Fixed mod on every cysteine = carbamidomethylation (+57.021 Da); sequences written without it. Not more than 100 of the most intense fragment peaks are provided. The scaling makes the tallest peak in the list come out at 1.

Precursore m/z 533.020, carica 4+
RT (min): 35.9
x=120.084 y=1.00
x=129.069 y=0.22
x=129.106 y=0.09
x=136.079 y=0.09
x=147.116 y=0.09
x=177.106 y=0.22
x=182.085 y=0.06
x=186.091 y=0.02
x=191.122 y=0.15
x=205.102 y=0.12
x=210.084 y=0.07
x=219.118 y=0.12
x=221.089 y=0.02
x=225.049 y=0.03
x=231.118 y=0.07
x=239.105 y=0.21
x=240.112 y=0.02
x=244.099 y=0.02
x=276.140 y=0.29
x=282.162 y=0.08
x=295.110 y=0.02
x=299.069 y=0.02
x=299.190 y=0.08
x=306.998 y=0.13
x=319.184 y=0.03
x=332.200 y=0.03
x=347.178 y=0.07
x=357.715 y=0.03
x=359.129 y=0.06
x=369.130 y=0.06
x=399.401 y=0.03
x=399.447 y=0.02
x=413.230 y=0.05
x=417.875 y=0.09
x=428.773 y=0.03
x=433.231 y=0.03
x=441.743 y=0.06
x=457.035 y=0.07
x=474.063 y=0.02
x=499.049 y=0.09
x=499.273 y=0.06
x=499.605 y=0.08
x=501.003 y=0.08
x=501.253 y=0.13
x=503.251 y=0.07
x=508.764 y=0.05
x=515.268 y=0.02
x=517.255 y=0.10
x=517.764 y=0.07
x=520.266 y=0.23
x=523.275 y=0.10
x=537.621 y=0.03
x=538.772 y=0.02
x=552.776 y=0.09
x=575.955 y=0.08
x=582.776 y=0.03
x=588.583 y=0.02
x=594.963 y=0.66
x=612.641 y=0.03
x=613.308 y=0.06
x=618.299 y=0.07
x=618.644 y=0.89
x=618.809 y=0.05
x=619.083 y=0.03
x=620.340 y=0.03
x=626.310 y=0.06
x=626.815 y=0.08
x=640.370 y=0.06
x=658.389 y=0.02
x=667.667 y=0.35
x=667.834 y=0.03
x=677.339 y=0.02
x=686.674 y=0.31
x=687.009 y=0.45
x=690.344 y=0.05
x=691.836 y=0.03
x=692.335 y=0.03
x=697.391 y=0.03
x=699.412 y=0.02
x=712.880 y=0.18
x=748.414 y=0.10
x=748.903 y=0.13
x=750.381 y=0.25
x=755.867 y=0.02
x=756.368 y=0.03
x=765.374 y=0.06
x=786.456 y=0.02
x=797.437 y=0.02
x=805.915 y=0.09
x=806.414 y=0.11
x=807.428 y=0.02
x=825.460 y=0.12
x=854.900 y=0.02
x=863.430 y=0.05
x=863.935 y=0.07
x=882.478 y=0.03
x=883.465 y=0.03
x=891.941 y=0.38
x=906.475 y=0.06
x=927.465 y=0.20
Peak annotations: 712.880 [y13(2+)], 748.414 [y14(2+) +A], 499.273 [y14(3+)], 805.915 [y15(2+) +D], 537.621 [y15(3+)], 863.430 [y16(2+) +D], 575.955 [y16(3+)], 891.941 [y17(2+) +G], 594.963 [y17(3+)], 927.465 [y18(2+) +A], 618.644 [y18(3+)], 667.667 [y19(3+) +F], 501.003 [y19(4+)], 686.674 [y20(3+) +G], 499.605 [y14(3+)+i], 501.253 [y19(4+)+i], 687.009 [y20(3+)+i], 806.414 [y15(2+)+i], 863.935 [y16(2+)+i]
Suggested sequence: AGFAGDDAPQ[+0.9840]AVFPSIVGRPR - 0.90
Chemical formula: C95H145N27O29 | Intensity explained: 41% | Backbone bonds with an ion: 8 of 20 | Taxon: Homo sapiens | Measured neutral mass: 2128.051 Da | Residues the ladder does not order: P9-R21

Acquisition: The sample was prepared from Homo sapiens. Enzyme used for proteolysis: trypsin. Ions fragmented via HCD.